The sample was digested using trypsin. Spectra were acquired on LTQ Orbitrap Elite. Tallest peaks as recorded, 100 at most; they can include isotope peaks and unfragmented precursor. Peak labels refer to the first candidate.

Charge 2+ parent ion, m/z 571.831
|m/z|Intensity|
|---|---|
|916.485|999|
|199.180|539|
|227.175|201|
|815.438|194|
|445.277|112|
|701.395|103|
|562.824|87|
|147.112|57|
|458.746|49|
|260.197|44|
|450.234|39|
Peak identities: y1 (147.112), a2 (199.180), b2 (227.175), y2 (260.197), y4 (445.277), y8-17^2+ (450.234), y8^2+ (458.746), prec-18^2+ (562.824), y6 (701.395), y7 (815.438), y8 (916.485)
Assignment: LITNQQGQIK (confidence 99%)
Mods: none
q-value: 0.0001
Precursor neutral mass: 1141.647 Da